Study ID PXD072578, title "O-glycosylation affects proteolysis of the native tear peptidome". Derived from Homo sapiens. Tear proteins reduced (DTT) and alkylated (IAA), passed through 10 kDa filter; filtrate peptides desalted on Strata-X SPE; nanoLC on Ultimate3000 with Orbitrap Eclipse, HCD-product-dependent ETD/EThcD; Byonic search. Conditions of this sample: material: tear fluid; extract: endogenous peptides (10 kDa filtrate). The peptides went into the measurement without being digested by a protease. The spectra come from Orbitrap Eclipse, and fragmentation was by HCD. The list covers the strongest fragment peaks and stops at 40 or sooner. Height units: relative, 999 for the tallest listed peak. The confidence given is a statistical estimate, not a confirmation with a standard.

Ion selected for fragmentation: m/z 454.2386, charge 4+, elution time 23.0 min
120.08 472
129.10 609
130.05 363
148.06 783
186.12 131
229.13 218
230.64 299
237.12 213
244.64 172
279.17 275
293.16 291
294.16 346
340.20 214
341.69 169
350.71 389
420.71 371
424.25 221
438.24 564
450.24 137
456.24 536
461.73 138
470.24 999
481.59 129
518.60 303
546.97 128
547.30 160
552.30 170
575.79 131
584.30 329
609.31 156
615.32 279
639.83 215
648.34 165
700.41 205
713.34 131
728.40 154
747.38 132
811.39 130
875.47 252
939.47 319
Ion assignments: 120.08: b3-H2O^2+; 130.05: y1-H2O; 148.06: y1; 186.12: internal-GK; 340.20: internal-PGGK; 420.71: b9^2+; 438.24: y8^2+; 461.73: b10-NH3^2+; 470.24: b10^2+; 518.60: b16^3+; 575.79: b13^2+; 615.32: internal-PGGKQF; 639.83: b14^2+; 875.47: y8; 939.47: b10
Candidate sequences: {"KAGKGM(ox)HGGVPGGKQFIE": "90%"}
Molecular formula: C79H128N24O23S | Share of listed intensity explained: 49% | Protein match: Extracellular glycoprotein lacritin (LACRT, Q9GZZ8) | Stretches of unproven order: K1-G9, P11-G13, Q15-F16